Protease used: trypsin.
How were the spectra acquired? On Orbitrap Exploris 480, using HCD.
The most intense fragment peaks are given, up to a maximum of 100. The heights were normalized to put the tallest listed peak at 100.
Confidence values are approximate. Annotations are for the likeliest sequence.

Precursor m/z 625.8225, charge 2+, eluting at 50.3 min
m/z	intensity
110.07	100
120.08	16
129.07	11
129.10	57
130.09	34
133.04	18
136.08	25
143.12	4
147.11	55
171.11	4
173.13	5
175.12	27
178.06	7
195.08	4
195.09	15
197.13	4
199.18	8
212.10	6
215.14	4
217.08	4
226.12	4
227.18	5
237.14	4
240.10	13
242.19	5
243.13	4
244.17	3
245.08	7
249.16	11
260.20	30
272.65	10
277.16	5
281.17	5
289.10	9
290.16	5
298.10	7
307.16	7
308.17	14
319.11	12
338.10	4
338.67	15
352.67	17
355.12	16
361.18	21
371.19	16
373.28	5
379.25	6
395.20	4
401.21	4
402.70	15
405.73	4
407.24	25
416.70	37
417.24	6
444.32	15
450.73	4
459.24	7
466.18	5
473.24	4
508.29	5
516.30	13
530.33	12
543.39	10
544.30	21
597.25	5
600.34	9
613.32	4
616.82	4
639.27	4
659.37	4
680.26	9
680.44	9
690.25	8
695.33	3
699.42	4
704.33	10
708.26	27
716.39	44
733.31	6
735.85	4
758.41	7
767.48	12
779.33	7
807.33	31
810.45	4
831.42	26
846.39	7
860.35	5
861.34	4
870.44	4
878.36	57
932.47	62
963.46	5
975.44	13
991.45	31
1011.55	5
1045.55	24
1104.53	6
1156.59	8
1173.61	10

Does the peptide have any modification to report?
Yes, as follows: cyclisation to pyroglutamate on the N-terminus.

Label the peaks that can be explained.
110.07 H immonium, 129.10 y1-H2O, 130.09 y1-NH3, 147.11 y1, 212.10 a2, 240.10 b2, 242.19 y2-H2O, 260.20 y2, 308.17 int HVA, 338.10 b3-NH3, 355.12 b3, 373.28 y3, 395.20 int SHVA, 444.32 y4, 543.39 y5, 616.82 precursor-H2O++, 680.26 a6, 680.44 y6, 690.25 b6-H2O, 708.26 b6, 767.48 y7, 779.33 a7, 807.33 b7, 860.35 b8-H2O, 861.34 b8-NH3, 878.36 b8, 963.46 a9, 991.45 b9, 1011.55 y9, 1104.53 b10

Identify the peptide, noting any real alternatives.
{"[-17.0265]-QQDESHVAILK": "near certain"}

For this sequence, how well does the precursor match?
That is an error of +0.1 ppm, since the calculated m/z is 625.8224.

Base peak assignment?
Ion: H immonium. m/z: 110.07. Corresponds to the immonium ion of histidine.

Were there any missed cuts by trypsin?
Zero.

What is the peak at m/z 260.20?
m/z 260.20: y2, the last 2 residues (LK), charge 1+.